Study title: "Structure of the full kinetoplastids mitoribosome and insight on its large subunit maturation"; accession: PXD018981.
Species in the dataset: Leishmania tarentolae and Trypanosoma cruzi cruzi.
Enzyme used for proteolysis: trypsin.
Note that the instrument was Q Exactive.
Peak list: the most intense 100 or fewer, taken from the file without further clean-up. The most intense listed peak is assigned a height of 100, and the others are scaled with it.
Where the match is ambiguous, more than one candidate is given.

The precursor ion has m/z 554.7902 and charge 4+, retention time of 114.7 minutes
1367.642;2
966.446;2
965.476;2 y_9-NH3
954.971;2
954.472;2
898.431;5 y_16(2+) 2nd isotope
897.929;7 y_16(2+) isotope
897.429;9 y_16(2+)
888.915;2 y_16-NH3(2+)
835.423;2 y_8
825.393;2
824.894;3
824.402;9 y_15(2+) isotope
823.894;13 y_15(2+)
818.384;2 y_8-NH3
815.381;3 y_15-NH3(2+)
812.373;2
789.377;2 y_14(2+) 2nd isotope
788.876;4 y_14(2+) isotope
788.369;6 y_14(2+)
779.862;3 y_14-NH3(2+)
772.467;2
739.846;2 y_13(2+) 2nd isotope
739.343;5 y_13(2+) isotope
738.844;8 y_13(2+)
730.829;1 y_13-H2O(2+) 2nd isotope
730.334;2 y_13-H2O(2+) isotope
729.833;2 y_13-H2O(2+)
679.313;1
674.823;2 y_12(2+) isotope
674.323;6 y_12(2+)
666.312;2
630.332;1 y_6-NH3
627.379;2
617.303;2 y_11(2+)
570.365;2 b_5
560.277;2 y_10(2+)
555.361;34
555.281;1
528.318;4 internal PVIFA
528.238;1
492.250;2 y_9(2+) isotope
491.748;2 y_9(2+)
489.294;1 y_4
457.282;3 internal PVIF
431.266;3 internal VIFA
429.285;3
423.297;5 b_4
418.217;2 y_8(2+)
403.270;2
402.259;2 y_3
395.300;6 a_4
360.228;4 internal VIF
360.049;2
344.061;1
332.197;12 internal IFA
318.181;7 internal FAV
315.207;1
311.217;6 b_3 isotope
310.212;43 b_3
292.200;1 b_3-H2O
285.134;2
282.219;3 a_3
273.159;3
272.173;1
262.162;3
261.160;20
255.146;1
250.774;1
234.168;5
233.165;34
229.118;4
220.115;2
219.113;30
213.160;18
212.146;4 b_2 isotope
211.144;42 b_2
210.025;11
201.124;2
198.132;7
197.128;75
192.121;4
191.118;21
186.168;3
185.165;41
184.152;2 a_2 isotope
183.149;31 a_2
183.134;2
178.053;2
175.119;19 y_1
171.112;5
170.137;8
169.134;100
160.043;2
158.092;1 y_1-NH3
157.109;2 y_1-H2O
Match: LPVIFAVENNHFGMGTSARR, 99%
Modified residues: none
Chemical formula: C98H154N30O27S
Theoretical neutral mass: 2215.1320 Da
Error: -0.2 ppm
Explained intensity: 40%
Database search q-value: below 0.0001
Protein: pyruvate dehydrogenase (acetyl-transferring) (LtaPh_1813400, A0A640KF87)
Taxon: Leishmania tarentolae
Precursor neutral mass: 2215.132 Da
Order taken from the database: L1-P2, G13-T16, A18-R19